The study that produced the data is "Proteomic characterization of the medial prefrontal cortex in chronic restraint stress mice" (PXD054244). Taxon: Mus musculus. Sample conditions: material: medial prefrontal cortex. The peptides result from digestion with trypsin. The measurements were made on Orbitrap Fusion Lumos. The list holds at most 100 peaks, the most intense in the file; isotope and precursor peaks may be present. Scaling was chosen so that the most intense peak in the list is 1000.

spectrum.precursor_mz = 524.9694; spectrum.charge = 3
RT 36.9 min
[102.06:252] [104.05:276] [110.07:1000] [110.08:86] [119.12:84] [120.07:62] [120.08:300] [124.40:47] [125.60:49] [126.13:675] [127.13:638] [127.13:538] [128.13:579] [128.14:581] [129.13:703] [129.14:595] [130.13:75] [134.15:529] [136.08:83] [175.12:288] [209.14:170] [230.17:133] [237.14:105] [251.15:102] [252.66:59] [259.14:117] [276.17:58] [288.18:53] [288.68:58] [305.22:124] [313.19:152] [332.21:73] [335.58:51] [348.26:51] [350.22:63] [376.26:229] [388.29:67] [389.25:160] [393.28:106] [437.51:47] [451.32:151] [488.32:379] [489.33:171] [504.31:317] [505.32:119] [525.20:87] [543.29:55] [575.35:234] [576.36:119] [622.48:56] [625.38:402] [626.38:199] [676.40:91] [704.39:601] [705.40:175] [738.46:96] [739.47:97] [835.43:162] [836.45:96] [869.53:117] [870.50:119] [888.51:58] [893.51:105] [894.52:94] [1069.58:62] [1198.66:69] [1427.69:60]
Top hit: (tmtpro)-AQAEMLHVLTR
Certainty: 99%
Molecular formula: C62[13C]7H118N18[15N]2O19S
Calculated mass: 1571.8778 Da
Precursor mass error: +5.4 ppm
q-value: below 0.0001
From protein: Sphingomyelin phosphodiesterase 2 (Smpd2, O70572)
Interpreted peaks: 175.12 y1, 276.17 y2, 389.25 y3, 488.32 y4, 625.38 y5, 313.19 y5²⁺, 738.46 y6, 1069.58 y9, 376.26 b1, 504.31 b2, 575.35 b3, 704.39 b4, 835.43 b5, 543.29 b7²⁺, 259.14 y2-NH3, 348.26 a1, 676.40 a4, 209.14 int HV-CO, 237.14 int HV, 251.15 int LH, 350.22 int LHV, 102.06 Imm-E, 104.05 Imm-M, 110.07 Imm-H, 305.22 intact tag, 126.13 tag reporter, 127.13 tag reporter, 127.13 tag reporter, 128.13 tag reporter, 128.14 tag reporter, 129.13 tag reporter, 129.14 tag reporter, 130.13 tag reporter, 134.15 tag reporter, 489.33 y4 iso1, 576.36 b3 iso1, 626.38 y5 iso1